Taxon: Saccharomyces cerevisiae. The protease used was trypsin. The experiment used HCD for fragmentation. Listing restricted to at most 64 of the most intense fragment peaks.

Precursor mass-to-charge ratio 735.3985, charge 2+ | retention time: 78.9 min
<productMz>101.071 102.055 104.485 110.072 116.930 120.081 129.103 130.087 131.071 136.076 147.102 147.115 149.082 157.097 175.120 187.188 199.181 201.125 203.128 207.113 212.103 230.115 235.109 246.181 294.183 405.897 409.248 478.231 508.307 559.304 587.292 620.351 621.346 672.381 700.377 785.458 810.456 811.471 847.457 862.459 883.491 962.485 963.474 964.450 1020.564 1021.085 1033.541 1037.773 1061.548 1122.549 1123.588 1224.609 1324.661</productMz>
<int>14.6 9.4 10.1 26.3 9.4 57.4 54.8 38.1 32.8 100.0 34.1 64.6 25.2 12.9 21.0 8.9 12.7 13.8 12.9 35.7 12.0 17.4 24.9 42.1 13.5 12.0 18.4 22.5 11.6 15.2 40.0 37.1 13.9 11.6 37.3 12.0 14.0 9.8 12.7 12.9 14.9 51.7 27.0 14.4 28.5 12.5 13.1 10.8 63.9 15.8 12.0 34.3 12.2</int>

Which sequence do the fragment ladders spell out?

Precursor m/z 735.3985, charge 2+, neutral mass 1468.782 Da.

The y series goes from the C-terminus, and its starting value is water plus a proton (19.018):
y1 147.115: +128.097 = K
y2 246.181: +99.066 = V
y3 409.248: +163.067 = Y
y4 508.307: +99.059 = V
y 883.491: +375.184 = an unread stretch
y 1020.564: +137.073 = H
Between the last y ion and the whole peptide (MH+): 449.23 = an unread stretch

Beginning at a proton (1.007), read the b ions from the N-terminus:
b 587.292: +586.285 = an unread stretch
b 700.377: +113.085 = L/I
b 847.457: +147.080 = F
b 962.485: +115.028 = D
b 1061.548: +99.063 = V
b 1224.609: +163.061 = Y
From the last b ion to the whole peptide (MH+, less water): 227.17 = possibly K + V (order not shown)

Combined: {449.23}HLFDVYVK. These steps give only the mass of each gap. L is written for L/I.

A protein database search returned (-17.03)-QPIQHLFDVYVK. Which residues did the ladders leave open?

(-17.03)-QPIQ accounts for the 449.23 gap (calc. 449.227).
Its calculated mass is 1468.771 Da, and the precursor gives 1468.782.

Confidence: confident, 99%
Interpreted peaks:
147.115 → y1 +K
246.181 → y2 +V
409.248 → y3 +Y
508.307 → y4 +V
883.491 → y7 +LFD
1020.564 → y8 +H
587.292 → b5
700.377 → b6 +L
847.457 → b7 +F
962.485 → b8 +D
1061.548 → b9 +V
1224.609 → b10 +Y
129.103 → y1-18
130.087 → y1-17
294.183 → a3
559.304 → a5
101.071 → immonium Q
110.072 → immonium H
120.081 → immonium F
136.076 → immonium Y